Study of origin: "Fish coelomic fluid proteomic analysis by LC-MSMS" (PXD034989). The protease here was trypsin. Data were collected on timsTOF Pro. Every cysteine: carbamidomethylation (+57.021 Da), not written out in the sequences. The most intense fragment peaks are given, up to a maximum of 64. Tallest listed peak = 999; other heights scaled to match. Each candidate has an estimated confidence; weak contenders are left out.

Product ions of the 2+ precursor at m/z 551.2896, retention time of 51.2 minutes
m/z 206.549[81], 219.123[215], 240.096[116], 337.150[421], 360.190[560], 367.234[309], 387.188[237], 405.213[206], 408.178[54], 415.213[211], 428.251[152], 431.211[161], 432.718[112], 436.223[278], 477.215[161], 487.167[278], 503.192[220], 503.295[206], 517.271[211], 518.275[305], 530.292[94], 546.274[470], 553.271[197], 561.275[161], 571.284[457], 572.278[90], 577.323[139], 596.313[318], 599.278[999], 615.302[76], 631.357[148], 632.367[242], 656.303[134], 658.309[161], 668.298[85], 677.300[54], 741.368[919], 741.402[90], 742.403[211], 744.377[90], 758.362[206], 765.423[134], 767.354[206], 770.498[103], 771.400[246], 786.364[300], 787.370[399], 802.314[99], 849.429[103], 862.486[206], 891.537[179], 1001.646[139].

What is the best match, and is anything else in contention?
[-17.0265]-QQPVYWLGK
How sure: 95%
Other possibilities: none found

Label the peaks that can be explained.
{"b2": 240.096, "b3": 337.150, "internal-PVY": 360.190, "y4": 503.295, "a5": 571.284, "b5": 599.278, "y6": 765.423, "b6-H2O": 767.354, "y7": 862.486}

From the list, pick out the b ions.
b2, b3 and b5.

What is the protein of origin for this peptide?
Xaa-Pro dipeptidase (LOC106587563, A0A1S3PWG2, Salmo salar), residues 13 to 21 (not unique: other genes encoding it, 1).